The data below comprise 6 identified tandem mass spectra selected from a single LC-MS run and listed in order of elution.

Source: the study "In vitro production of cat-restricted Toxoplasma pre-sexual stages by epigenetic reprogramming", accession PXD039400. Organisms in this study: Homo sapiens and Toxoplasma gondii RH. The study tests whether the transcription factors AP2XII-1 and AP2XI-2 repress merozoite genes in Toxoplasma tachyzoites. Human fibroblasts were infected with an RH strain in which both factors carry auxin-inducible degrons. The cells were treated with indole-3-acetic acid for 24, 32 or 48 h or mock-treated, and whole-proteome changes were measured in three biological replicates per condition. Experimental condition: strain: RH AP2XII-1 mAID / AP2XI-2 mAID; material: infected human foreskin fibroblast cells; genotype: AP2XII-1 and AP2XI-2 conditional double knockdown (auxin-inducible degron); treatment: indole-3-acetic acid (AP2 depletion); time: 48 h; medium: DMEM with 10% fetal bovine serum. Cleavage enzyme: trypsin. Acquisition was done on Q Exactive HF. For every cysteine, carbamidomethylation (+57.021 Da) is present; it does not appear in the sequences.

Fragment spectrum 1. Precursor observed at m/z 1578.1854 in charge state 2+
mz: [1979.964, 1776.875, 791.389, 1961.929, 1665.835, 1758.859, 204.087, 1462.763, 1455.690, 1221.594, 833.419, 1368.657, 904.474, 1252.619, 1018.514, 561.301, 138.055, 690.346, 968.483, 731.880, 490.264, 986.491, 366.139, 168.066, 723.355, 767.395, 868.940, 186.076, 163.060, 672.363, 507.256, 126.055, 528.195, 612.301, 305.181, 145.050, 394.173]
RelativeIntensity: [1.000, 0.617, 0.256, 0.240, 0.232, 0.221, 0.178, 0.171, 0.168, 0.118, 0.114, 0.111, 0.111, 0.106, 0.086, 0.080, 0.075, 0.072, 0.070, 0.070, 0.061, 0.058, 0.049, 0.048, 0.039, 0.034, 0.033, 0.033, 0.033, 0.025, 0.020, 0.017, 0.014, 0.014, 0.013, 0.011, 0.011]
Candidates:
1. ENAPLSFN(+1378.48)ITEAGQSAK 90%
Theoretical neutral mass: 3154.3447 Da
Matched intensity: 75%
Precursor neutral mass: 3154.356 Da
Annotated peaks: 138.06 [ox HexNAc fragment], 168.07 [ox HexNAc-2H2O], 186.08 [ox HexNAc-H2O], 204.09 [ox HexNAc], 305.18 [y3], 366.14 [ox HexHexNAc], 394.17 [b4-18], 490.26 [y5], 507.26 [b5-18], 528.20 [ox Hex2HexNAc], 561.30 [y6], 612.30 [b6], 690.35 [y7], 723.36 [y14-17^2], 731.88 [y14^2], 767.40 [y15^2], 791.39 [y8], 904.47 [y9], 968.48 [b9-18], 986.49 [b9], 1018.51 [y10], 1252.62 [y12], 1455.69 [b14-17], 1462.76 [y14], 1776.88 [Y0], 1979.96 [Y1]

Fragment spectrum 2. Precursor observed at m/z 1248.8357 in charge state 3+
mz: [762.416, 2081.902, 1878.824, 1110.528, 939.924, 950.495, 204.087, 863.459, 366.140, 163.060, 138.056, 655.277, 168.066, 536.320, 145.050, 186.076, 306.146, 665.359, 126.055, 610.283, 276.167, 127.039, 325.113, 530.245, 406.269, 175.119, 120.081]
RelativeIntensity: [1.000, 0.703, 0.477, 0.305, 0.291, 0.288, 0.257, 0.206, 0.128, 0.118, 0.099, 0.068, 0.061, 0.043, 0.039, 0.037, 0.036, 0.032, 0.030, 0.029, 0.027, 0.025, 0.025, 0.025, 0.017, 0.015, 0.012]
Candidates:
1. TGFYGEN(+1864.63)CSTPEFLTR selected as M+1 90%
Theoretical neutral mass: 3742.4596 Da
Matched intensity: 93%
Precursor neutral mass: 3743.485 Da (M+1 peak)
Annotated peaks: 120.08 [F immonium], 138.06 [ox HexNAc fragment], 168.07 [ox HexNAc-2H2O], 175.12 [y1], 186.08 [ox HexNAc-H2O], 204.09 [ox HexNAc], 276.17 [y2], 306.15 [b3], 366.14 [ox HexHexNAc], 536.32 [y4], 655.28 [b6], 665.36 [y5], 762.42 [y6], 863.46 [y7], 939.92 [Y0^2], 950.50 [y8], 1110.53 [y9], 1878.82 [Y0], 2081.90 [Y1]

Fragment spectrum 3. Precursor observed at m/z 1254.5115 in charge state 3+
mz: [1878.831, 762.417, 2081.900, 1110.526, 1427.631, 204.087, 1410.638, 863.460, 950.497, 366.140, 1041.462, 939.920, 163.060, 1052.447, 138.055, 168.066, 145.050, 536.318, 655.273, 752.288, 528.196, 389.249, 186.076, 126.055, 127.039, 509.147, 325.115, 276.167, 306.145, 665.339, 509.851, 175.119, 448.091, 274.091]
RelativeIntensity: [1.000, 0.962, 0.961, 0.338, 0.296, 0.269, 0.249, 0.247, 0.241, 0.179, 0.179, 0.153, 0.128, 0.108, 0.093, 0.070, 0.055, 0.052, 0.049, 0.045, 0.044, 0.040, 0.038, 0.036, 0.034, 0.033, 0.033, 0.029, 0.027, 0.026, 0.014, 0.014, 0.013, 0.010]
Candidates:
1. TGFYGENCSTPEFLTR with an N-glycan of about 1882 Da, composition not settled, taking the precursor as the M+1 isotope peak 90%
Precursor neutral mass: 3760.513 Da
Annotated peaks: 138.06 [ox HexNAc fragment], 168.07 [ox HexNAc-2H2O], 175.12 [y1], 186.08 [ox HexNAc-H2O], 204.09 [ox HexNAc], 274.09 [ox NeuAc-H2O], 276.17 [y2], 306.15 [b3], 366.14 [ox HexHexNAc], 389.25 [y3], 528.20 [ox Hex2HexNAc], 536.32 [y4], 655.27 [b6], 752.29 [b7-17], 762.42 [y6], 863.46 [y7], 939.92 [Y0^2], 950.50 [y8], 1041.46 [Y1^2], 1110.53 [y9], 1410.64 [y12], 1878.83 [Y0], 2081.90 [Y1]

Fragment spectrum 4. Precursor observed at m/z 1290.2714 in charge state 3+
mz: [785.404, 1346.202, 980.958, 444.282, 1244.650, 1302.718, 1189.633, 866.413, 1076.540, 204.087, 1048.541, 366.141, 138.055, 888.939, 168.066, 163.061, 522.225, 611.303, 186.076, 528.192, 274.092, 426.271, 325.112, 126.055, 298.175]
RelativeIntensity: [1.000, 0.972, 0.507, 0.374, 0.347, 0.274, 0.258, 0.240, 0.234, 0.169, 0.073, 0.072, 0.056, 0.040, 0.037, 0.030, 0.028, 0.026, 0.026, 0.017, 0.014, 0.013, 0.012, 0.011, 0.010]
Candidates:
1. GNVISSHGNPILLN(+1378.48)SSIPEDPSIK selected as M+2 90%
Theoretical neutral mass: 3865.7726 Da
Matched intensity: 85%
Precursor neutral mass: 3867.792 Da (M+2 peak)
Annotated peaks: 138.06 [ox HexNAc fragment], 168.07 [ox HexNAc-2H2O], 186.08 [ox HexNAc-H2O], 204.09 [ox HexNAc], 298.18 [int(SIP)], 366.14 [ox HexHexNAc], 426.27 [y4-18], 444.28 [y4], 528.19 [ox Hex2HexNAc], 785.40 [y7], 866.41 [b9], 1076.54 [b11], 1189.63 [b12], 1244.65 [Y0^2], 1302.72 [b13], 1346.20 [Y1^2]

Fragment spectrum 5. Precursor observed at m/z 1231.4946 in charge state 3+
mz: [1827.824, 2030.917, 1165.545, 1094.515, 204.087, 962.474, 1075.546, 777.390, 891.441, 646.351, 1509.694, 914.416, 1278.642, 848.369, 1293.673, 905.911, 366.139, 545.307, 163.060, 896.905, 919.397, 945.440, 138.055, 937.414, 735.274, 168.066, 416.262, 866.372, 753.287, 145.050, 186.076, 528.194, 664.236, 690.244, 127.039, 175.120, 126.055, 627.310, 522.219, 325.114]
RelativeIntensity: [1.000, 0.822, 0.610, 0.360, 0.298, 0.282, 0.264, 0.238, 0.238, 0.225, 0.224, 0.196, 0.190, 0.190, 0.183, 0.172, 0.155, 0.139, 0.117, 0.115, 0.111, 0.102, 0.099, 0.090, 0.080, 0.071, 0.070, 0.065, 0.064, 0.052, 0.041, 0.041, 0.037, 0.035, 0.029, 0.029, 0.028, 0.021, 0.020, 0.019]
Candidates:
1. GTFTDCALAN(+1864.63)MTEQIR 90%
Theoretical neutral mass: 3691.4633 Da
Matched intensity: 70%
Precursor neutral mass: 3691.462 Da
Annotated peaks: 138.06 [ox HexNAc fragment], 168.07 [ox HexNAc-2H2O], 175.12 [y1], 186.08 [ox HexNAc-H2O], 204.09 [ox HexNAc], 366.14 [ox HexHexNAc], 416.26 [y3], 522.22 [b5], 528.19 [ox Hex2HexNAc], 545.31 [y4], 646.35 [y5], 664.24 [b6-18], 735.27 [b7-18], 753.29 [b7], 777.39 [y6], 848.37 [b8-18], 866.37 [b8], 891.44 [y7], 914.42 [Y0^2], 919.40 [b9-18], 937.41 [b9], 945.44 [y8-17], 962.47 [y8], 1075.55 [y9], 1827.82 [Y0], 2030.92 [Y1]

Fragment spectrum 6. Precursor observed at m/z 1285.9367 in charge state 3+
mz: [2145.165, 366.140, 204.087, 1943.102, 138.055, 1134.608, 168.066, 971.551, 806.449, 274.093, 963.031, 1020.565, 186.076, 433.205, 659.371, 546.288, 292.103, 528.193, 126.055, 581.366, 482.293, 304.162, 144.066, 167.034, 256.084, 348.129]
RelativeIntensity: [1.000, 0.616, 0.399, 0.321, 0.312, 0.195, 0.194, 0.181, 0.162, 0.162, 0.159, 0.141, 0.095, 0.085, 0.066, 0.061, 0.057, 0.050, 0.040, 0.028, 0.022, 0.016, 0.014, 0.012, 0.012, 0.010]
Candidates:
1. VPVTLALN(+1913.68)NTLFLIEER 90%
Theoretical neutral mass: 3854.7705 Da
Matched intensity: 87%
Precursor neutral mass: 3854.788 Da
Annotated peaks: 138.06 [ox HexNAc fragment], 144.07 [ox HexNAc fragment], 168.07 [ox HexNAc-2H2O], 186.08 [ox HexNAc-H2O], 204.09 [ox HexNAc], 274.09 [ox NeuAc-H2O], 292.10 [ox NeuAc], 304.16 [y2], 366.14 [ox HexHexNAc], 433.21 [y3], 528.19 [ox Hex2HexNAc], 546.29 [y4], 581.37 [b6], 659.37 [y5], 806.45 [y6], 971.55 [Y0^2], 1020.57 [y8], 1134.61 [y9], 2145.17 [Y1]